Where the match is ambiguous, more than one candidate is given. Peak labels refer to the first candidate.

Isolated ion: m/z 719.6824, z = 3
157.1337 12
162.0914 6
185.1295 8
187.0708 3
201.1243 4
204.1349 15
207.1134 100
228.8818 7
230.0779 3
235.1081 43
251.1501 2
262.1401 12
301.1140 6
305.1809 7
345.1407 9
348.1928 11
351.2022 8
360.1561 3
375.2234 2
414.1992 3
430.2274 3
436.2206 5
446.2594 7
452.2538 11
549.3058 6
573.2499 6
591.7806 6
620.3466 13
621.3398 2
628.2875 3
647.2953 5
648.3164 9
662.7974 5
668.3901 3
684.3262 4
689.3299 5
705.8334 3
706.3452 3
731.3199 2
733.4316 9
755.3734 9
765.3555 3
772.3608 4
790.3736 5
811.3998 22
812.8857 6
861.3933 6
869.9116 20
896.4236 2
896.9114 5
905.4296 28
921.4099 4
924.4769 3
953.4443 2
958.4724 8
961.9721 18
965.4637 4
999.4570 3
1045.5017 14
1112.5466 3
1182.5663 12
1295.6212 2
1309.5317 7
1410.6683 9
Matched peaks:
157.1337,internal LA-CO
185.1295,internal LA
204.1349,y2
207.1134,a2
230.0779,internal ND
235.1081,b2
251.1501,internal LH
301.1140,internal AND
348.1928,b3
351.2022,y3
360.1561,internal PFD
414.1992,internal LAND
452.2538,y4
591.7806,y10++
648.3164,y11++
705.8334,y12++
755.3734,y13++
811.3998,y7
812.8857,y14++
861.3933,y15-NH3++
869.9116,y15++
896.4236,y16-H2O++
896.9114,y16-NH3++
905.4296,y16++
953.4443,y17-NH3++
958.4724,y8
961.9721,y17++
1045.5017,y9
1112.5466,b10
1182.5663,y10
1410.6683,y12
Putative IDs: {"SFLANDVDLHSFPFDTFGK": "almost certain"}
Mods: none
Molecular formula: C101H141N23O30
Mass error: +1.8 ppm
Backbone bonds with an ion: 14 of 18
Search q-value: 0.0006
Organism: Mus musculus
Measured neutral mass: 2156.025 Da
Termini: one end was not made by the enzyme
Order not fixed by the main ion series: S1-F2, P13-D15, G18-K19

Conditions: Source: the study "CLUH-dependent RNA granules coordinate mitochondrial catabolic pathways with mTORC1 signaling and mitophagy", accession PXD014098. Material from Mus musculus was analysed. Proteins extracted in 4% SDS, acetone precipitated, reduced/alkylated, LysC/trypsin digested, SDB-RPS StageTip desalted; Easy nLC 1000 with 50 cm C18 column, 240 min gradient, Q Exactive Plus DDA top10 HCD; MaxQuant LFQ. Sample details: material: primary hepatocytes; genotype: liver-specific Cluh knockout. Proteolytic enzyme: trypsin. Fragmentation | HCD.